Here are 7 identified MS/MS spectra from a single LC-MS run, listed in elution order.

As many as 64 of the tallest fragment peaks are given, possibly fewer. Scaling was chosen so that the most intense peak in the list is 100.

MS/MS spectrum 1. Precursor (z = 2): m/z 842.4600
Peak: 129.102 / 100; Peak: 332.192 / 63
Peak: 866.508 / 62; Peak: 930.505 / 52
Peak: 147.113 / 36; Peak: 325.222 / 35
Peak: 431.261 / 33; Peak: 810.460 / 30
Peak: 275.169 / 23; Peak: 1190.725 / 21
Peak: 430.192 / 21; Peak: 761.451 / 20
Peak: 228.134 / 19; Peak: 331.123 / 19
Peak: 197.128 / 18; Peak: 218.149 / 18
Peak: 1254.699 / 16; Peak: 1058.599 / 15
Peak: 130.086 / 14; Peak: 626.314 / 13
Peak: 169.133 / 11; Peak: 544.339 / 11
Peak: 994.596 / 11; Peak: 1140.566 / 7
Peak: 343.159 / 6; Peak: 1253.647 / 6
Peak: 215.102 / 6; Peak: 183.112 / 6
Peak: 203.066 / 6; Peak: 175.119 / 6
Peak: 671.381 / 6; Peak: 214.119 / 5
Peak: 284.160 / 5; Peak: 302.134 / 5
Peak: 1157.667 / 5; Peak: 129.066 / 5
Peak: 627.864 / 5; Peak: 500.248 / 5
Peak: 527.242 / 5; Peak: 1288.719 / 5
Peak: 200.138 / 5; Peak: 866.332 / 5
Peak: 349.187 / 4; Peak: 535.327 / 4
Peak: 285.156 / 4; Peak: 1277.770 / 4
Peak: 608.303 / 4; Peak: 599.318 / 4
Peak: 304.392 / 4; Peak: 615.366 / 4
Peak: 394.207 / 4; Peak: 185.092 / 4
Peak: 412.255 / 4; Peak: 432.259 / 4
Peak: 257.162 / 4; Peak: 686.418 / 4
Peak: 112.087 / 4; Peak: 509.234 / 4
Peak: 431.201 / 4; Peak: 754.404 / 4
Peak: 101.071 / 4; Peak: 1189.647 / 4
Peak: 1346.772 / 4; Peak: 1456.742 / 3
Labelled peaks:
y1 +K: 147.11
y2 +A: 218.15
y3 +G: 275.17
y4 +G: 332.19
y5 +V: 431.26
y6 +I: 544.34
y8 +AA: 686.42
y10 +PM[+15.9949]: 930.51
y11 +K: 1058.60
y12 +V: 1157.67
y13^2 +P: 627.86
y14^2 +S: 671.38
b2 +GA: 129.07
b3 +V: 228.13
b4 +D: 343.16
b5 +S: 430.19
b6 +P: 527.24
b7 +V: 626.31
b8 +K: 754.40
b12: 1140.57
b13 +I: 1253.65
y1-H2O: 129.10
y1-NH3: 130.09
y3-H2O: 257.16
y10-CH4SO: 866.51
y11-CH4SO: 994.60
y13-CH4SO: 1190.73
b6-H2O: 509.23
b7-H2O: 608.30
b13-CH4SO: 1189.65
b14-CH4SO: 1288.72
a2: 101.07
a3: 200.14
precursor-CH4SO^2: 810.46
internal-PV-CO: 169.13
internal-SP: 185.09
internal-PV: 197.13
internal-DS: 203.07
internal-VGG: 214.12
internal-VD: 215.10
internal-SPV: 284.16
internal-VGGA: 285.16
internal-VDS: 302.13
internal-PVK: 325.22
internal-SPVK: 412.26
internal-PM[+15.9949]AAI: 500.25
internal-PM[+15.9949]AAIV: 599.32
Rank 1: GAVDSPVKPM[+15.9949]AAIVGGAK - 99%
Error: +1.7 ppm
Cleavages seen: 14 of 17
Neutral mass: 1682.905 Da

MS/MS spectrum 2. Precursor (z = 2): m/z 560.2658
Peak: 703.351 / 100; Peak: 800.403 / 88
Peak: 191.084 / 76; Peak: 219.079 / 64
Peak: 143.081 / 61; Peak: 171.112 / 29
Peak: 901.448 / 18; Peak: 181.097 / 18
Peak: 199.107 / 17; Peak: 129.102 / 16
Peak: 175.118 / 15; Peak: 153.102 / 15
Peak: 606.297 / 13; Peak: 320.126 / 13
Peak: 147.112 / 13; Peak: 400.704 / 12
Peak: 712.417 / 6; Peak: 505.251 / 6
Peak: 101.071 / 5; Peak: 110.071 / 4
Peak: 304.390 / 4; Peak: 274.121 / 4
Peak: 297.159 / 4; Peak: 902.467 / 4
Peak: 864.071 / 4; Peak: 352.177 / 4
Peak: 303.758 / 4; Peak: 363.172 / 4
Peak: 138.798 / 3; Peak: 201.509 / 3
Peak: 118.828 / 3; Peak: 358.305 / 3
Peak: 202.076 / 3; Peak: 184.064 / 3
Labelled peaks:
y1 +R: 175.12
y4 +SGW: 505.25
y5 +T: 606.30
y6 +P: 703.35
y6^2: 352.18
y7 +P: 800.40
y7^2: 400.70
y8 +T: 901.45
b2 +SM: 219.08
b3 +T: 320.13
a2: 191.08
internal-TP-CO: 171.11
internal-TP-H2O: 181.10
internal-TP: 199.11
Rank 1: SMTPPTSGWR - 99%
Error: -0.7 ppm
Cleavages seen: 6 of 9
From protein: Phospholipase B-like (PCOR1329_LOCUS70109, A0ABN9WS87)
Neutral mass: 1118.517 Da

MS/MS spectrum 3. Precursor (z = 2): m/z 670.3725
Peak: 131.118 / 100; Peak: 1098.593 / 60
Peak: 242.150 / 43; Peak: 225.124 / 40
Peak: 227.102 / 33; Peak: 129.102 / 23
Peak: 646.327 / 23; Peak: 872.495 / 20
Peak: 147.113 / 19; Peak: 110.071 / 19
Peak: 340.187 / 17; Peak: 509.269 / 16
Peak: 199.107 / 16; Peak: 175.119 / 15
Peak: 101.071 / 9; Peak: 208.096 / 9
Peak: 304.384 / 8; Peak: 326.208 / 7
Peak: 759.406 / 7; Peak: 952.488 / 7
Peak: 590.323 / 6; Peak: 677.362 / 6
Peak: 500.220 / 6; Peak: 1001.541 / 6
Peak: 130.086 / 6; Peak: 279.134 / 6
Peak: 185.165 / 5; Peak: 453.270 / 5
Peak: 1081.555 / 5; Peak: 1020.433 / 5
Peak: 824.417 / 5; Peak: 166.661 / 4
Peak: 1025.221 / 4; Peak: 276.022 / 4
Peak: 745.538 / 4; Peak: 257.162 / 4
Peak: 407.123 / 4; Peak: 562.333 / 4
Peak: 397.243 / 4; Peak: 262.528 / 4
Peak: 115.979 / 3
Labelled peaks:
y1 +K: 147.11
y4 +SFQ: 509.27
y5 +H: 646.33
y6 +L: 759.41
y7 +L: 872.50
y8 +E: 1001.54
y9 +P: 1098.59
b2 +LQ: 242.15
y1-H2O: 129.10
y1-NH3: 130.09
y2-H2O: 257.16
y9-NH3: 1081.56
b2-NH3: 225.12
internal-PE-CO: 199.11
internal-PE: 227.10
internal-PEL: 340.19
internal-PELL: 453.27
internal-HSFQ: 500.22
internal-PELLHS: 677.36
immonium Q: 101.07
immonium H: 110.07
Rank 1: LQPELLHSFQK - 99%
Error: +0.6 ppm
Cleavages seen: 7 of 10
From protein: fructose-bisphosphate aldolase (PCOR1329_LOCUS72216, A0ABN9X038)
Neutral mass: 1338.730 Da

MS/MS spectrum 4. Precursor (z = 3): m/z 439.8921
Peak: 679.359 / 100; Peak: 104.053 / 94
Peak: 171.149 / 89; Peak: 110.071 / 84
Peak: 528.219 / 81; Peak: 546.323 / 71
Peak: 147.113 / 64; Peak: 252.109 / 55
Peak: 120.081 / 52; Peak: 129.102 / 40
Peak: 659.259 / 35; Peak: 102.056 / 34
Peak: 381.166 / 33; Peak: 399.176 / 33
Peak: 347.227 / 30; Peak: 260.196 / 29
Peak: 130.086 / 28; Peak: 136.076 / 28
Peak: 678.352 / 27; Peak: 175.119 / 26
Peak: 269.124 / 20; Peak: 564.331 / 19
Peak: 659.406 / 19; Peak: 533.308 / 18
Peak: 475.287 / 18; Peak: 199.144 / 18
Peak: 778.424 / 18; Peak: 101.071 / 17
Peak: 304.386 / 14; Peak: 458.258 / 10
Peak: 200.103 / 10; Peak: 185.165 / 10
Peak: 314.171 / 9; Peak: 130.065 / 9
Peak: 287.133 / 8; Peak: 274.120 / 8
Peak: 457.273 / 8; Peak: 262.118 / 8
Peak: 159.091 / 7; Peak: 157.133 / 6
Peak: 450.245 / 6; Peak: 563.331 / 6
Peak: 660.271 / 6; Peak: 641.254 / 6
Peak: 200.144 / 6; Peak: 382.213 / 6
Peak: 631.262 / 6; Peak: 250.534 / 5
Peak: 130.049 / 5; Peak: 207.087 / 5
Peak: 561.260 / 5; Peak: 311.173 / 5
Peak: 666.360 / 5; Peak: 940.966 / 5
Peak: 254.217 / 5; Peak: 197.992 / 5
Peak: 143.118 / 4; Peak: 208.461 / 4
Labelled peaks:
y1 +K: 147.11
y2 +L: 260.20
y3 +S: 347.23
y4 +Q: 475.29
y5 +A: 546.32
y6 +L: 659.41
b2 +HN: 252.11
b3 +F: 399.18
b4 +E: 528.22
b5 +M: 659.26
y1-H2O: 129.10
y1-NH3: 130.09
y4-H2O: 457.27
y4-NH3: 458.26
b3-H2O: 381.17
b5-H2O: 641.25
a5: 631.26
internal-AQ: 200.10
internal-NF: 262.12
internal-AQS-H2O: 269.12
internal-AQS: 287.13
immonium Q: 101.07
immonium E: 102.06
immonium M: 104.05
immonium H: 110.07
immonium F: 120.08
Rank 1: HNFEMLAQSLK - 99%
Error: -0.2 ppm
Cleavages seen: 9 of 10
Neutral mass: 1316.654 Da

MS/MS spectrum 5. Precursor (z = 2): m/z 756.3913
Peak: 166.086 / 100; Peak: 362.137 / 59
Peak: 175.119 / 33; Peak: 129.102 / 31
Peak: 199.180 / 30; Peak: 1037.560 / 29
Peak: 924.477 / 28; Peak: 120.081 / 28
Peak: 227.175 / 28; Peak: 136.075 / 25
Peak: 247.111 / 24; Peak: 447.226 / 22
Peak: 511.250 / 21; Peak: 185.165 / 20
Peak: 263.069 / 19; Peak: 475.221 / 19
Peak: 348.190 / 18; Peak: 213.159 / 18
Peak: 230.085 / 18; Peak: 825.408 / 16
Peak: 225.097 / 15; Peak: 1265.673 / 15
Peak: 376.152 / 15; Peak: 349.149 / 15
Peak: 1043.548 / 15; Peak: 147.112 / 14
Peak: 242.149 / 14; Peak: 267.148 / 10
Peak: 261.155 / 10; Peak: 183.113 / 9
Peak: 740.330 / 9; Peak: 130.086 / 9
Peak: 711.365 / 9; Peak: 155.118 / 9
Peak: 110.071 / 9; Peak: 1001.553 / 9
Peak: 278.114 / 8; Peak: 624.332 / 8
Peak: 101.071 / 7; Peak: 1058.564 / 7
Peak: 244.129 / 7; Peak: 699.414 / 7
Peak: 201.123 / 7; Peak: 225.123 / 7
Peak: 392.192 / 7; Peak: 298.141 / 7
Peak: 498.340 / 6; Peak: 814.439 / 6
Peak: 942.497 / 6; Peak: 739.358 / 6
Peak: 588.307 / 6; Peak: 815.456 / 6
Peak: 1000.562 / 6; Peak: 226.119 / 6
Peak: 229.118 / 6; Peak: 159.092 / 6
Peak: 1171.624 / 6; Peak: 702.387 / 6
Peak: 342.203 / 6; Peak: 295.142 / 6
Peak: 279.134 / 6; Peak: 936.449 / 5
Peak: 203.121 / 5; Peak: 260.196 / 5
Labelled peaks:
y1 +K: 147.11
y2 +N: 261.16
y3 +S: 348.19
y4 +Y: 511.25
y5 +L: 624.33
y6 +S: 711.37
y7 +N: 825.41
y8 +V: 924.48
y9 +I: 1037.56
y11 +DI: 1265.67
b2 +VM[+15.9949]: 247.11
b3 +D: 362.14
b4 +I: 475.22
b5 +I: 588.31
y1-H2O: 129.10
y1-NH3: 130.09
y2-NH3: 244.13
b2-CH4SO: 183.11
b3-CH4SO: 298.14
a4: 447.23
internal-DII: 342.20
internal-M[+15.9949]DI: 376.15
immonium Y: 136.08
Rank 1: VM[+15.9949]DIIVNSLYSNK - 99%
Error: -1.4 ppm
Cleavages seen: 11 of 12
Neutral mass: 1510.768 Da

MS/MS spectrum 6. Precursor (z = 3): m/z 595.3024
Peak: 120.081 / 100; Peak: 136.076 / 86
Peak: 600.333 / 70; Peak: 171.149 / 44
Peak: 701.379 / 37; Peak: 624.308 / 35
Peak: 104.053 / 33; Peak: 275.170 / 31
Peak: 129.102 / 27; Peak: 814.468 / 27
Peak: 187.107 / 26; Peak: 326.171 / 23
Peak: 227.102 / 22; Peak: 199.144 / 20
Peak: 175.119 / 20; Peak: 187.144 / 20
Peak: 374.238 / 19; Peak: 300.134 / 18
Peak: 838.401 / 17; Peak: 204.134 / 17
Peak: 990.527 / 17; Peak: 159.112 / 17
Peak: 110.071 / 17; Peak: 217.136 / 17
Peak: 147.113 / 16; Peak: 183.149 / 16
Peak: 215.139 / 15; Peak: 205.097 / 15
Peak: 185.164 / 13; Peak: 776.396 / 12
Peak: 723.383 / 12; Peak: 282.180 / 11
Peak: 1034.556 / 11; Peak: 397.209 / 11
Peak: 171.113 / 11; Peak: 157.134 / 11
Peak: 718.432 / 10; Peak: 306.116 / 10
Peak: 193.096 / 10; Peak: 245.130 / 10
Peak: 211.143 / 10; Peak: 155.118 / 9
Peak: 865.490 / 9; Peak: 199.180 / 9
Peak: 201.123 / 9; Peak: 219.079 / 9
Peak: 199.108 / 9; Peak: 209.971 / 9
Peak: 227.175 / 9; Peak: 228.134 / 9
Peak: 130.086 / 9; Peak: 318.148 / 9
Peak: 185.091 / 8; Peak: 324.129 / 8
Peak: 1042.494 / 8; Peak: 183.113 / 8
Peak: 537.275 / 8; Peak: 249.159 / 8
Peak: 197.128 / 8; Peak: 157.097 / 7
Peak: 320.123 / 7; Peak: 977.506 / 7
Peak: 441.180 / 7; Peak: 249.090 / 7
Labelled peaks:
y1 +K: 147.11
y2 +G: 204.13
y3 +A: 275.17
y4 +V: 374.24
y6 +PE: 600.33
y7 +T: 701.38
y8 +I: 814.47
y10 +GY: 1034.56
b2 +VS: 187.11
b3 +M: 318.15
y1-H2O: 129.10
y1-NH3: 130.09
b3-H2O: 300.13
a2: 159.11
internal-VAG: 228.13
internal-PEV: 326.17
internal-PEVA: 397.21
immonium M: 104.05
immonium Y: 136.08
Rank 1: VSMLATM[+15.9949]GYITPEVAGK - 99%
Error: -2.4 ppm
Cleavages seen: 10 of 16
Neutral mass: 1782.885 Da

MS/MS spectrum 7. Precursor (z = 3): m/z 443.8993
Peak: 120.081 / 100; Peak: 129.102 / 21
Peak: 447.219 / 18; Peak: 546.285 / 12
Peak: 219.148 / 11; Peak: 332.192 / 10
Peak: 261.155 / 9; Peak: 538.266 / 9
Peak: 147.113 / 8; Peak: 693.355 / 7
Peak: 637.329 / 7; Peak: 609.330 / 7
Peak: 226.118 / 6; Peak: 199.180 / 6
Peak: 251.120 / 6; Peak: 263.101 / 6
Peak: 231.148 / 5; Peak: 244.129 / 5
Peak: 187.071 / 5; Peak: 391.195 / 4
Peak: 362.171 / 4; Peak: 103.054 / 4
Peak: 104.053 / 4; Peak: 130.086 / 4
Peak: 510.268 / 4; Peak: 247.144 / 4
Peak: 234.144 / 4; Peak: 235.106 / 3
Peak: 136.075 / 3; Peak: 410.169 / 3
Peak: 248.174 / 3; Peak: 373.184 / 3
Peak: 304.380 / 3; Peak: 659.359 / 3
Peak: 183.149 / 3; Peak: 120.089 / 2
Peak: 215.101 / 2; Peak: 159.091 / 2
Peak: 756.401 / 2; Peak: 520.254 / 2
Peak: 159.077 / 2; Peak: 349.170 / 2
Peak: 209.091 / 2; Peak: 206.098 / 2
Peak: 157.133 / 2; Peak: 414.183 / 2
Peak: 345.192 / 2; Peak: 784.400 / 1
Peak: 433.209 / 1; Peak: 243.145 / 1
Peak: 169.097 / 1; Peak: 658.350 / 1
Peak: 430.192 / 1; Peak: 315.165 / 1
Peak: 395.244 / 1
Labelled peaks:
y1 +K: 147.11
y2 +N: 261.16
y3 +A: 332.19
y4 +D: 447.22
y5 +V: 546.29
y6 +F: 693.36
b3 +KFD: 391.20
b4 +F: 538.27
b5 +V: 637.33
b6 +F: 784.40
y1-H2O: 129.10
y1-NH3: 130.09
y2-H2O: 243.15
y2-NH3: 244.13
y3-NH3: 315.17
y4-NH3: 430.19
b3-H2O: 373.18
b4-H2O: 520.25
a2: 248.17
a4: 510.27
internal-DA-CO: 159.08
internal-DA: 187.07
internal-VD: 215.10
internal-FV-CO: 219.15
internal-FD-CO: 235.11
internal-FV: 247.14
internal-FD: 263.10
internal-DFV: 362.17
internal-FDF: 410.17
internal-FVDA: 433.21
immonium F: 120.08
Rank 1: KFDFVFVDANK - 99%
Error: -0.3 ppm
Cleavages seen: 8 of 10
Neutral mass: 1328.676 Da

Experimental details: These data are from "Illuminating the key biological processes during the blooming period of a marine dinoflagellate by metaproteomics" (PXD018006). The sample was obtained from Prorocentrum donghaiense. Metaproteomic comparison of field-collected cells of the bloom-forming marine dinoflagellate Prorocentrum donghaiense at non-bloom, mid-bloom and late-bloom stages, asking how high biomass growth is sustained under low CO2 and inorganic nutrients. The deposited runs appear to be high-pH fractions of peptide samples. Experimental condition: material: cells (field phytoplankton); setting: coastal sea, dinoflagellate bloom area; extract: tryptic peptides, high-pH reversed-phase fraction. Protease for the digest: trypsin. The mass spectrometer used was Q Exactive HF, with HCD as the fragmentation method.